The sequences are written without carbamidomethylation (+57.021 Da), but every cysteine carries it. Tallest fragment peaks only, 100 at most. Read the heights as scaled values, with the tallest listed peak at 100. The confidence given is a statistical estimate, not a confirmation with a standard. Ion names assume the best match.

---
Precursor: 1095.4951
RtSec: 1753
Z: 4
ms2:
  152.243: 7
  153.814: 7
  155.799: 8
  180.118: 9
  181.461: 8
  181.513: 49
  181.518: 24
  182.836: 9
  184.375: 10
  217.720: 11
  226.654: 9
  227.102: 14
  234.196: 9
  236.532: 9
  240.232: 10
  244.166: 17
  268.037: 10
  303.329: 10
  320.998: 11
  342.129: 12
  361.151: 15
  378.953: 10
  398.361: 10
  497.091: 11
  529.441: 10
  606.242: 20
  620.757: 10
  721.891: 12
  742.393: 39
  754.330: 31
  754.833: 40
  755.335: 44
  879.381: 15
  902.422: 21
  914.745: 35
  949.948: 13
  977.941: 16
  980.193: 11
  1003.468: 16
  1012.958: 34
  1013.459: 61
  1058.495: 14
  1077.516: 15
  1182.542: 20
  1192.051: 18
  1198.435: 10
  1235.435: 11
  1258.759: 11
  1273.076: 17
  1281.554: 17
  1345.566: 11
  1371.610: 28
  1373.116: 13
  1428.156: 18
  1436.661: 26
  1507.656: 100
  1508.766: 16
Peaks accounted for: 244.166 y2 | 342.129 int(DPE) | 606.242 int(PEDYT) | 742.393 y7 | 754.330 y13++ | 754.833 y13++ isotope | 755.335 y13++ 2nd isotope | 879.381 b15++ | 902.422 y8 | 1003.468 y9 | 1012.958 b18++ | 1013.459 b18++ isotope | 1281.554 y11 | 1371.610 b25-NH3++ | 1428.156 b26-NH3++ | 1436.661 b26++ | 1507.656 y13
Top hit: GCGYEYKPEKGDPEFPVAPGTTYQSLPEDYTCPICGAPK
How sure: uncertain

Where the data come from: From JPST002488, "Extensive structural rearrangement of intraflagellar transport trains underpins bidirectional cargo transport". Organism of origin: Chlamydomonas reinhardtii. The sample: strain: CC-4422 (dhc1b-3, mt+); genotype: dhc1b-3 temperature-sensitive dynein-2 heavy chain mutant; material: cilia; treatment: 34 °C for 10 hours, in situ DSSO cross-linking; medium: Tris-acetate-phosphate (TAP); extract: DSSO cross-linked peptides, size exclusion chromatography fraction; fraction: SEC B2. Proteins were proteolysed with trypsin. The experiment used Orbitrap Eclipse as its mass spectrometer.